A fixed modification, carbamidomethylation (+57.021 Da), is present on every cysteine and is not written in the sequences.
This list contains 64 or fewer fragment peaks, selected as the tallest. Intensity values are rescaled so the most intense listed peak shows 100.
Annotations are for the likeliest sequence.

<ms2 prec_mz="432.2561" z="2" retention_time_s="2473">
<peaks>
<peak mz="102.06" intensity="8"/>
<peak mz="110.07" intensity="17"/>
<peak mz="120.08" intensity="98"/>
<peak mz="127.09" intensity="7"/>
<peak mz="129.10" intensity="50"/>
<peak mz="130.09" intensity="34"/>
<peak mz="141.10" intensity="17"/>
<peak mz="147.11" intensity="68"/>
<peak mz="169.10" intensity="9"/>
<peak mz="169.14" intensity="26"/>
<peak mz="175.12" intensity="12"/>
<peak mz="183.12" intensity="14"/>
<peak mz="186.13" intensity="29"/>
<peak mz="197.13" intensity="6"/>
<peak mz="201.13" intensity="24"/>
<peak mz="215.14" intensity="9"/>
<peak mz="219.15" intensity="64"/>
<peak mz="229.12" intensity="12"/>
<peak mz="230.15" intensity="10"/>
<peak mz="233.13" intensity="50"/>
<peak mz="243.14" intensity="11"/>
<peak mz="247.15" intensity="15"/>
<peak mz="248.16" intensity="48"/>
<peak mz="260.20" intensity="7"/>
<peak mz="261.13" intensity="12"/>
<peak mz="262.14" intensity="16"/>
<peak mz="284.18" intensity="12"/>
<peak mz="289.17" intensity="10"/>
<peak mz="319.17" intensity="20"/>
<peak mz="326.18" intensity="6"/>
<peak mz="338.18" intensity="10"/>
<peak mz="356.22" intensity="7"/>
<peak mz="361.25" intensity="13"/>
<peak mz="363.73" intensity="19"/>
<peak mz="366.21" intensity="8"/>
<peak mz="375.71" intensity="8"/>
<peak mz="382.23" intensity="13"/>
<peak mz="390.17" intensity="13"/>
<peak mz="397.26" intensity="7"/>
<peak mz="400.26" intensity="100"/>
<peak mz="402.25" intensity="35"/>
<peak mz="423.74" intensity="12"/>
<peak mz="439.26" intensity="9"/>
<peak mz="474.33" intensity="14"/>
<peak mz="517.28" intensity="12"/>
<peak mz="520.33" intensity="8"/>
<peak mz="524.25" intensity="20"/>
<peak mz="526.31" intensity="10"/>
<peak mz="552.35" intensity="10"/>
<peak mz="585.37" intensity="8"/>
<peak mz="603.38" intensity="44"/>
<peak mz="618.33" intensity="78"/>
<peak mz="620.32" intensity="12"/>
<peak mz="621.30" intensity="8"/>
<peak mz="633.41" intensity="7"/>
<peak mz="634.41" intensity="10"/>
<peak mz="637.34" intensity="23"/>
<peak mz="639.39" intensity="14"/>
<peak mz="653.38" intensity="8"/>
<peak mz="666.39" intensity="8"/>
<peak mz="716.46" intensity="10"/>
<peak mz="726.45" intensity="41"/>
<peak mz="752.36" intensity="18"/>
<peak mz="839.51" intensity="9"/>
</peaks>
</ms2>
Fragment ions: y1 +K 147.11, y2 +T 248.16, y3 +I 361.25, y4 +L 474.33, y5 +E 603.38, y6 +I 716.46, b2 +M(ox)I 261.13, b3 +E 390.17, y1-H2O 129.10, y1-NH3 130.09, y2-H2O 230.15, y5-H2O 585.37, b2-CH4SO 197.13, b3-CH4SO 326.18, b4-CH4SO 439.26, a2 233.13, parent-CH4SO++ 400.26, parent-NH3++ 423.74, internal IEL 356.22, E immonium 102.06
Rank 1: M(ox)IELITK
Certainty: 95%
Monoisotopic mass: 862.4834 Da
Share of listed intensity explained: 39%
Cleavages seen: 6 of 6
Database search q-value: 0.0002

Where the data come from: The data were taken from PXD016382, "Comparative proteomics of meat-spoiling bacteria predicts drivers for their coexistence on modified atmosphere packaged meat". Experimental condition: material: bacterial cells; medium: meat simulation medium; time: exponential growth phase. Proteins were cut into peptides with trypsin. Instrument: Q Exactive HF-X, HCD.